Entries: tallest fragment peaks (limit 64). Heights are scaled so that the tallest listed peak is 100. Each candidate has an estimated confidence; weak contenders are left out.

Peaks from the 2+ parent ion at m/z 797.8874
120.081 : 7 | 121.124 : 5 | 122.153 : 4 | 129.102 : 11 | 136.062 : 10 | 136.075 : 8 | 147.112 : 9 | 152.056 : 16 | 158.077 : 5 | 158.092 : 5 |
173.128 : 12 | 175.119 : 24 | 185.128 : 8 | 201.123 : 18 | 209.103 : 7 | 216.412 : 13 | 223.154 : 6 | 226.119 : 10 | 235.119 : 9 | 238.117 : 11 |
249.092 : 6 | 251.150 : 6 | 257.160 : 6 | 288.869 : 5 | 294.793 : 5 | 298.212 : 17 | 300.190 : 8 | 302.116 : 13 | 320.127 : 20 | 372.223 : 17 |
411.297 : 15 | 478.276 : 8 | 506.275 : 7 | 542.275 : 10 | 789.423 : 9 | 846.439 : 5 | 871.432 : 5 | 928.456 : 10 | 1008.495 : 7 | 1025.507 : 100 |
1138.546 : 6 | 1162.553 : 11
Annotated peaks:
- 175.119: y1 +R
- 871.432: y7
- 928.456: y8 +G
- 1025.507: y9 +P
- 1162.553: y10 +H
- 320.127: b3 +ATM(ox)
- 158.092: y1-NH3
- 302.116: b3-H2O
- 506.275: b5-CH4SO
- 173.128: internal LS-CO
- 201.123: internal LS
- 223.154: internal IH-CO
- 235.119: internal HP
- 249.092: internal TM(ox)
- 251.150: internal IH
- 120.081: immonium F
- 136.075: immonium Y
Best candidate: ATM(ox)IHPGYGFLSER [high]
PTMs: oxidation on M3
Calculated monoisotopic mass: 1593.7610 Da
Intensity explained: 54%
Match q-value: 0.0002
From protein: Biotin carboxylase (PMI3559, B4EWF1)
Species: Proteus mirabilis
Stretches of unproven order: A1-M3, Y8-E13

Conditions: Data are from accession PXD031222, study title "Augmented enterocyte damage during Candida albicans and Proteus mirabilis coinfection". The study's record names Candida albicans and Proteus mirabilis HI4320. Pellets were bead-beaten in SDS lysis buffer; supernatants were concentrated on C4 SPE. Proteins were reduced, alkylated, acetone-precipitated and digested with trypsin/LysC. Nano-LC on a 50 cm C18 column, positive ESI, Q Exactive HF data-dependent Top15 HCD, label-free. Protease used: trypsin. Mass spectrometer: Q Exactive HF.